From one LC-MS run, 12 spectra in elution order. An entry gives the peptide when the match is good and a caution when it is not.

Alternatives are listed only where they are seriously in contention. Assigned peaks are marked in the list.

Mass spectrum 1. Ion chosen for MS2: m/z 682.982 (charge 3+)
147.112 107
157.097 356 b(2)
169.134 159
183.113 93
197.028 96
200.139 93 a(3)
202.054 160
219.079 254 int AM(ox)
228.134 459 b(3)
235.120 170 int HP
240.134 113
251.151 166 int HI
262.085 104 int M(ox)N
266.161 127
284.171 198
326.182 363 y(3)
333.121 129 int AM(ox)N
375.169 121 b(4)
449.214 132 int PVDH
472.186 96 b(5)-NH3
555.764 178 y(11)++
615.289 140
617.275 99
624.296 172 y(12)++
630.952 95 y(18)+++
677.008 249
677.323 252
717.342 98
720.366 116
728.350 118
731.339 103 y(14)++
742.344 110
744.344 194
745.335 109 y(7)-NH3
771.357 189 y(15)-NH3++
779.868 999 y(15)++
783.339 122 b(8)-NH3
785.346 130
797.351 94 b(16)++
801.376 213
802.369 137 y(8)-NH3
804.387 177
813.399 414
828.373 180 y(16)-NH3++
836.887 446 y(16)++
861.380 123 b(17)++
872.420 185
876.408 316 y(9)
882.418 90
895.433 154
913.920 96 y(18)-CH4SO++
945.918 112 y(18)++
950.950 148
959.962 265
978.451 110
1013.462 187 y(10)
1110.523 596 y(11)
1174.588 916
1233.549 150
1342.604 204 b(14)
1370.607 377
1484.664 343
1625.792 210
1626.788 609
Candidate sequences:
1. GVAM(ox)NPVDHPHGGGNHQHIG | 99%
Calculated monoisotopic mass: 2045.9238 Da; Species: Sordaria macrospora; Observed mass: 2045.924 Da

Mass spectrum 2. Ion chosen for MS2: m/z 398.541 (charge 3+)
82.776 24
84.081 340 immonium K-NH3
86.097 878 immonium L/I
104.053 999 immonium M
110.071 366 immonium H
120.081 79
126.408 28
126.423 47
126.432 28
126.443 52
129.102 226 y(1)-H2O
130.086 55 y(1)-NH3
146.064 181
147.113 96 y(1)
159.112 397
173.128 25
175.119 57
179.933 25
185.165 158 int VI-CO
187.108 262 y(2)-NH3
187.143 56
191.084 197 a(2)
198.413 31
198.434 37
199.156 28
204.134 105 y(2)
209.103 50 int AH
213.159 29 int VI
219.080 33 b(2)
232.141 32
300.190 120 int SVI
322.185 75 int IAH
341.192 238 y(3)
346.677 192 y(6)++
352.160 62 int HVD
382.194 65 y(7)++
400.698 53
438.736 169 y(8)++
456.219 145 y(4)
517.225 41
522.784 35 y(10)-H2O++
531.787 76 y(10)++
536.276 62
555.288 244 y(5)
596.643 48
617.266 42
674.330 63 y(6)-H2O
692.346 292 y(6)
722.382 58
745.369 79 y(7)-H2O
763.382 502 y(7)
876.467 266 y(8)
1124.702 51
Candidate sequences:
1. MSVIAHVDHGK | 99%
Calculated monoisotopic mass: 1192.6023 Da; Species: Sordaria macrospora; Observed mass: 1192.601 Da

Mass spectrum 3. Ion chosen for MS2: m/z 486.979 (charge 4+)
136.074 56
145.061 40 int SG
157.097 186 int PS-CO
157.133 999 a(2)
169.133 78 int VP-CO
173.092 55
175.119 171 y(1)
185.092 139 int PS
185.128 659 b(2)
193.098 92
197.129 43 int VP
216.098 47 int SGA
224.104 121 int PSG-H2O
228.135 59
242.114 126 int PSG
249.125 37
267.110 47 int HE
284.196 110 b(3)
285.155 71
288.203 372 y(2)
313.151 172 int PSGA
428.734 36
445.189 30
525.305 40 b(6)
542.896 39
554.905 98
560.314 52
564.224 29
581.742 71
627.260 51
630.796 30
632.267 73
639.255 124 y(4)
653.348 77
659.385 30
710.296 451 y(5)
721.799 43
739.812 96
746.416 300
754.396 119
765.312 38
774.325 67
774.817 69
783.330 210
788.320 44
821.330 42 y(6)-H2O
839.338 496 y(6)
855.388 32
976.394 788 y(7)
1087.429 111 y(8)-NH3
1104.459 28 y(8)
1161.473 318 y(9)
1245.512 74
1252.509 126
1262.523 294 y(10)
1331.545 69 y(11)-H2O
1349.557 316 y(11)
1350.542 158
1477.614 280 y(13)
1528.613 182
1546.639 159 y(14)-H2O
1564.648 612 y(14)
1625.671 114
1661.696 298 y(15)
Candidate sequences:
1. AIVPSGASTGQHEAC(cys)ELR | 90%
Calculated monoisotopic mass: 1943.8829 Da; Species: Sordaria macrospora; Observed mass: 1943.887 Da

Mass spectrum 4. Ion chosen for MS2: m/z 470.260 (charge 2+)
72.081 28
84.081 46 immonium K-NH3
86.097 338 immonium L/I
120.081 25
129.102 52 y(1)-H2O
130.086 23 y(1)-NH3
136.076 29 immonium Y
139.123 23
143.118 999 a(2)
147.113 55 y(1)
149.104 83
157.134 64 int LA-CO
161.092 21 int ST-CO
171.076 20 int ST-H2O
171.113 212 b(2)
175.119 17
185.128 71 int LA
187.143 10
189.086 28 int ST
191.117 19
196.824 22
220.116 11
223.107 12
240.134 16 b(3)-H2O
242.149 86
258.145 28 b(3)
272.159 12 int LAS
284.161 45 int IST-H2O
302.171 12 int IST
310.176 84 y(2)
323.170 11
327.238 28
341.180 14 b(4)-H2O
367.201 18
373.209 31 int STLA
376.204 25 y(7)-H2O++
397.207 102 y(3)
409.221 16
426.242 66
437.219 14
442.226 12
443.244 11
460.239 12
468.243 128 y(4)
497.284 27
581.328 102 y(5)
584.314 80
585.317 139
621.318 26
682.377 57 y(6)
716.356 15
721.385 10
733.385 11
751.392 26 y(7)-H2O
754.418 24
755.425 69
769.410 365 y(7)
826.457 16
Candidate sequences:
1. GISTLASYK | 99%
Calculated monoisotopic mass: 938.5073 Da; Species: Sordaria macrospora; Observed mass: 938.505 Da

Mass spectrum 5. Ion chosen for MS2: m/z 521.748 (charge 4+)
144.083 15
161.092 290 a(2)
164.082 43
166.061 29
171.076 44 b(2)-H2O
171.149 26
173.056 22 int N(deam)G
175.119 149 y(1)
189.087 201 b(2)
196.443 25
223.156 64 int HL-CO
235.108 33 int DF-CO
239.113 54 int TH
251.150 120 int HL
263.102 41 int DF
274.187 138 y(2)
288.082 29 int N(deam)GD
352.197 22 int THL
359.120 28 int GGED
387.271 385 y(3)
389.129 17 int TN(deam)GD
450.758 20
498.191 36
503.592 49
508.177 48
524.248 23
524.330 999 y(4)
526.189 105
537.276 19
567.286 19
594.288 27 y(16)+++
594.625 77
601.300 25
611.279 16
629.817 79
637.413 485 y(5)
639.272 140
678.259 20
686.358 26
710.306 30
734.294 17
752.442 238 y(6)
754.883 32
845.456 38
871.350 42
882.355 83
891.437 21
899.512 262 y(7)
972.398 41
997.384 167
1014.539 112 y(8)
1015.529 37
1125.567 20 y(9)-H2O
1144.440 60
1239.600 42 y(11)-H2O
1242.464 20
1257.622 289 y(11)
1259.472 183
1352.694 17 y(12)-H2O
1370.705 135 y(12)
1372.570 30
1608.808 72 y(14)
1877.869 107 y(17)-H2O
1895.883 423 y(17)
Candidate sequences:
1. STN(deam)GDTHLGGEDFDIHLVR | 55%
Observed mass: 2082.963 Da

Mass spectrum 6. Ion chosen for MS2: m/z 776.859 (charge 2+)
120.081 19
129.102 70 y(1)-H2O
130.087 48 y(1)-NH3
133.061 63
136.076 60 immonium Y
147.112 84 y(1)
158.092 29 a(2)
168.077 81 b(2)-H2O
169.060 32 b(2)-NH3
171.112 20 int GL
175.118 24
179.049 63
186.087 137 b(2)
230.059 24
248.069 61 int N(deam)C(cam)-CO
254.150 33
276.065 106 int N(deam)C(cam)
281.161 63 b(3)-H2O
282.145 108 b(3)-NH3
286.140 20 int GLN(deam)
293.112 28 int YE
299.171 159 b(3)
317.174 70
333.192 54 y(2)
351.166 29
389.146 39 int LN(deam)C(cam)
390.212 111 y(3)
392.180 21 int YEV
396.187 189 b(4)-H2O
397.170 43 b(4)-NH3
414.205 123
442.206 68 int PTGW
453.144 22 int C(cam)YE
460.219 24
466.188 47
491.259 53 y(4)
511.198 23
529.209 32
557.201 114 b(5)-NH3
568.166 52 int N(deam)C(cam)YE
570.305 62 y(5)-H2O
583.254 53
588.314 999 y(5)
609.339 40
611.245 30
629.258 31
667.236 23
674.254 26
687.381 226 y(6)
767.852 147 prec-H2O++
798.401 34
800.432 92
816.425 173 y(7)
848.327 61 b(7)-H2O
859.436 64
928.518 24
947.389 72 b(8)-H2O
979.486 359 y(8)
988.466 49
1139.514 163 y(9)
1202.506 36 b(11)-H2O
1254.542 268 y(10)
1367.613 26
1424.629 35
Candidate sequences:
1. QGLN(deam)C(cam)YEVPTGWK | 99%
Calculated monoisotopic mass: 1551.7028 Da; Species: Sordaria macrospora; Observed mass: 1551.703 Da

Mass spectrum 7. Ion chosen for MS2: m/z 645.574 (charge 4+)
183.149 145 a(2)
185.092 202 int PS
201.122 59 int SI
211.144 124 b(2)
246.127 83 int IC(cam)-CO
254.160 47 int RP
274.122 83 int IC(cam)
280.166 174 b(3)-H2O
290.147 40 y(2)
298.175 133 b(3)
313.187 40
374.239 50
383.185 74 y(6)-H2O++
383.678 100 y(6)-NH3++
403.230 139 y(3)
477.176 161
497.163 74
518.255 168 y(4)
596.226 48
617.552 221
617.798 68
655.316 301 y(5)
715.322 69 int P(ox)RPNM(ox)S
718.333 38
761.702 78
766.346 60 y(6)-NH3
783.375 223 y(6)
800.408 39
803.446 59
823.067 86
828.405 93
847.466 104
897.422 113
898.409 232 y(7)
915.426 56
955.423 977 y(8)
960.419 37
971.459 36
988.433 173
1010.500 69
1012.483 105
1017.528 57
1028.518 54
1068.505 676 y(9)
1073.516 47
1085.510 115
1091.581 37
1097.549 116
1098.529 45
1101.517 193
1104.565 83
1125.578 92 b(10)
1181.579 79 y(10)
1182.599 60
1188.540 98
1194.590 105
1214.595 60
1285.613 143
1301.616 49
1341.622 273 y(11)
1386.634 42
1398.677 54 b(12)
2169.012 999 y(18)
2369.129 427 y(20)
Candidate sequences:
1. LPSIP(ox)RPNM(ox)SIC(cam)ILGDQHDIDR | 35%
2. LPSIPRP(ox)NM(ox)SIC(cam)ILGDQHDIDR | 35%
The site of the modification is ambiguous.
Observed mass: 2578.267 Da

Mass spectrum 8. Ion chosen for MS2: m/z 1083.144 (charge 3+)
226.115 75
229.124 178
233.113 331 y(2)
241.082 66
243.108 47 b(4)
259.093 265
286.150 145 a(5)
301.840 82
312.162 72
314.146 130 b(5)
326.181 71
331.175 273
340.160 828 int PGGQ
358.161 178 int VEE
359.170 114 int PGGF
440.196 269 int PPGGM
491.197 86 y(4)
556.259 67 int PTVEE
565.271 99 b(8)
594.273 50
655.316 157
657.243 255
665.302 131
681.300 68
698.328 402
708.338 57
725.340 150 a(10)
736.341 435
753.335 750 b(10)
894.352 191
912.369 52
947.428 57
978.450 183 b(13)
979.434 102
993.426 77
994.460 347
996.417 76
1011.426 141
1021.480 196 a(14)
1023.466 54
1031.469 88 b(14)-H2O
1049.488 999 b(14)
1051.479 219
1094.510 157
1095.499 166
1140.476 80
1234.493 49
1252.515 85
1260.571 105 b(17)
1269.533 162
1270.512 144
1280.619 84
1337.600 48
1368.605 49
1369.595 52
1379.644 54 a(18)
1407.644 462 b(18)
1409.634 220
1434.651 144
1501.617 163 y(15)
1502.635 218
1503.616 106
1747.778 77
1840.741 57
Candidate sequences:
1. GAGGAPPGGMPGAAPGGFPGGQPGADSNDGPTVEEVD | 90%
Calculated monoisotopic mass: 3246.4160 Da; Species: Sordaria macrospora; Observed mass: 3246.410 Da

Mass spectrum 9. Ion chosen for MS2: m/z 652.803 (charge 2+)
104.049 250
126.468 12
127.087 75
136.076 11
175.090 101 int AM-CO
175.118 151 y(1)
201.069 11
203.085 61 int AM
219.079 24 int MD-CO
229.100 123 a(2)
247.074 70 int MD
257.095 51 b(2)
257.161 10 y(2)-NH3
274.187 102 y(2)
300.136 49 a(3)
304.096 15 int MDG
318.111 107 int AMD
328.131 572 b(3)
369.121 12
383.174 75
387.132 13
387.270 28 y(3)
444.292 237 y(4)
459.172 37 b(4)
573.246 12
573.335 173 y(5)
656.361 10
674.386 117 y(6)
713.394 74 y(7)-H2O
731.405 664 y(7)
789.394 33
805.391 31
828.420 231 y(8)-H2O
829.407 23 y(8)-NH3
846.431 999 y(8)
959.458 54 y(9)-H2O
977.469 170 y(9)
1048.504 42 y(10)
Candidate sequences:
1. C(pyrocam)IAMDGTEGLVR | 75%
Observed mass: 1303.591 Da

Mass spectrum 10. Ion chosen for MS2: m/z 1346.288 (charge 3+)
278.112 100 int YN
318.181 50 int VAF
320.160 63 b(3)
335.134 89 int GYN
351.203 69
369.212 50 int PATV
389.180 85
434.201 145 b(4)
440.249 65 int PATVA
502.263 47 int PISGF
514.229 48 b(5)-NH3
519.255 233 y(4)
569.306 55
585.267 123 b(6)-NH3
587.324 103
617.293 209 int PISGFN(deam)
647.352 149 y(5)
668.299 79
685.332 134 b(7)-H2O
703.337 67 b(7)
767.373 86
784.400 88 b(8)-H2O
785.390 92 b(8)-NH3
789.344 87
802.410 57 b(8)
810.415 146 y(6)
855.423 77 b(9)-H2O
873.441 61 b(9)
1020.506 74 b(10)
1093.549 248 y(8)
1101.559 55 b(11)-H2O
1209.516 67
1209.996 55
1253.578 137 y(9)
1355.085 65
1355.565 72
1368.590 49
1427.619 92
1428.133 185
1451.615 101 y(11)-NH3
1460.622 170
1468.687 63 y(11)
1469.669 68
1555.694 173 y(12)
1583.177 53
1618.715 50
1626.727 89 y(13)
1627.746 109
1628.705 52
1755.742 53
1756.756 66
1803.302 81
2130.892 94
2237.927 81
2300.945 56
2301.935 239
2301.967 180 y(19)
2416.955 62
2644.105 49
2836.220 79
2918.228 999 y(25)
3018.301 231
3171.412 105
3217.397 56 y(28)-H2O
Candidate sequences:
1. VGYNPATVAFVPISGFN(deam)GDNM(ox)LEASTNC(cam)PWYKGWEK | 70%
Observed mass: 4035.842 Da

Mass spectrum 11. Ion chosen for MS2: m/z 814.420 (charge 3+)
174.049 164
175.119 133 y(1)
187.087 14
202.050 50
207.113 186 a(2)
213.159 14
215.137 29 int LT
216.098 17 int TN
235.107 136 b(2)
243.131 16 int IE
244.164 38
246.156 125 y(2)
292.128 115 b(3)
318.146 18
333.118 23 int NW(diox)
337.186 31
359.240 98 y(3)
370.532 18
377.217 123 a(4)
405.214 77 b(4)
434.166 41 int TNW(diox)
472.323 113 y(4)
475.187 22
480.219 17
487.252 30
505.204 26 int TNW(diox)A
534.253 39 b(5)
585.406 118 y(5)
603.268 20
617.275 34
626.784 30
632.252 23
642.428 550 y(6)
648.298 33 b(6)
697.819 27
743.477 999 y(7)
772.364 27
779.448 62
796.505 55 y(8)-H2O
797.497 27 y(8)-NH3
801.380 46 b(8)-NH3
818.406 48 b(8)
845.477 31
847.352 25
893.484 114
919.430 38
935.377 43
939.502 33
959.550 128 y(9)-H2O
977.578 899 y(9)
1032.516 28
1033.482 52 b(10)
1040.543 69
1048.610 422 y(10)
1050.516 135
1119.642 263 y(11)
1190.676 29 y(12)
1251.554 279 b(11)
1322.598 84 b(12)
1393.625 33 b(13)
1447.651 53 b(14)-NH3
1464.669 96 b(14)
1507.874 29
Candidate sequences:
1. AYGIENGLTNW(diox)AAAYATGLLLAR | 90%
Calculated monoisotopic mass: 2440.2387 Da; Species: Sordaria macrospora; Observed mass: 2440.238 Da

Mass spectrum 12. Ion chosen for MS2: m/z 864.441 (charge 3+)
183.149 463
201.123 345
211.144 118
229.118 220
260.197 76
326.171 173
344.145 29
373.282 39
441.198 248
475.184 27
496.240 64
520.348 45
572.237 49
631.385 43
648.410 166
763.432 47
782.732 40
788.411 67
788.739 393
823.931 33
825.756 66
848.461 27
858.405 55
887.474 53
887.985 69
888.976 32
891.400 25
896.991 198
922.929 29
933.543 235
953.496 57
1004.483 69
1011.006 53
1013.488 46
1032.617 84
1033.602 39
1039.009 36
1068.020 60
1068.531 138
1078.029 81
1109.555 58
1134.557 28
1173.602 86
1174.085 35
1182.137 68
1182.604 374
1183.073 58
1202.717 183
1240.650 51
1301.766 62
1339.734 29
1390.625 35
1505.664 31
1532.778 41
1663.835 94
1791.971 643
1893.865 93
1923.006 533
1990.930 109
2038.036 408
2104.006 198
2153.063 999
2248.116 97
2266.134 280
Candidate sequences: no confident match
Observed mass: 2590.301 Da

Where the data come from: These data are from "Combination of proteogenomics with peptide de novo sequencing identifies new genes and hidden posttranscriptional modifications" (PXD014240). Sample origin: Sordaria macrospora. Experimental condition: strain: R19027 (wild type); genotype: wild type; genome: PRJNA391581; material: mycelium; time: 7 days; medium: BMM liquid medium; method: trypsin digestion, pH 8. Digestion protease: trypsin.